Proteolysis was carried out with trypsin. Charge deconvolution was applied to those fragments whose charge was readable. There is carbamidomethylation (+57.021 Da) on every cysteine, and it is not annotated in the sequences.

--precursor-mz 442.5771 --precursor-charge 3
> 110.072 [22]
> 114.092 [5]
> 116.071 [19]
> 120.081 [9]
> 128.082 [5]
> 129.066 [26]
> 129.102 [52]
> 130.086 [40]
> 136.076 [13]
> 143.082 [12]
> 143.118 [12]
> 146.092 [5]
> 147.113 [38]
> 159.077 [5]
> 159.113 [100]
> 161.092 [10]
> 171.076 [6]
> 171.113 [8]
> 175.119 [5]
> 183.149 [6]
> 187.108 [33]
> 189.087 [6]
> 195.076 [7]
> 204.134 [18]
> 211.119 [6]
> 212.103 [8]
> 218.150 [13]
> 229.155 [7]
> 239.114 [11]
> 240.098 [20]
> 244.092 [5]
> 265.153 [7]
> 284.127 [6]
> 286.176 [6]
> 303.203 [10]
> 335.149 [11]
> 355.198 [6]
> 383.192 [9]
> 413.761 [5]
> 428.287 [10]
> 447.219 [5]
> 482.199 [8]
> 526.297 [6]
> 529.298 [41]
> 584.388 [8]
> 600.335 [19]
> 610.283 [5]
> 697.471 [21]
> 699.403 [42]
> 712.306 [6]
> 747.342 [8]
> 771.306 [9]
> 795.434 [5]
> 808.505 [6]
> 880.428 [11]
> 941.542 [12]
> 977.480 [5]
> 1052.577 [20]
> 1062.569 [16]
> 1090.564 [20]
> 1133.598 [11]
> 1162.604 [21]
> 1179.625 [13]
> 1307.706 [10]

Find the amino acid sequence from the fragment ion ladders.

The precursor at m/z 442.5771, charge 3+, has a neutral mass of 1324.709 Da.

Series: y; read from: C-terminus; start: water plus a proton (19.018):
y1 147.113: +128.095 = K
y2 218.150: +71.037 = A
y4 428.287: +210.137 = a gap, perhaps L/I + P
y5 584.388: +156.101 = R
y6 697.471: +113.083 = L/I
y8 941.542: +244.071 = a gap, perhaps D + E, or M(+15.99) + P
MH+ - last y ion: 384.17 = an unresolved gap

Result: (384.17 Da)(244.071 Da)LR(210.137 Da)AK, incomplete where a mass is shown. Any L could be I.

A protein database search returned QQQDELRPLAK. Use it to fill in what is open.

QQQ accounts for the 384.17 gap (calc. 384.176).
DE accounts for the 244.071 gap (calc. 244.070).
PL accounts for the 210.137 gap (calc. 210.137).
The peptide's calculated mass is 1324.710 Da.

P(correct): 99%
Ion assignments: 129.10 = y1-H2O, 130.09 = y1-NH3, 147.11 = y1, 218.15 = y2, 239.11 = b2-H2O, 240.10 = b2-NH3, 413.76 = y7^2+, 428.29 = y4, 482.20 = b4-H2O, 526.30 = y9-H2O^2+, 584.39 = y5, 697.47 = y6, 808.51 = y7-H2O, 880.43 = b7-H2O, 941.54 = y8, 977.48 = b8-H2O, 1052.58 = y9-NH3, 1090.56 = b9-H2O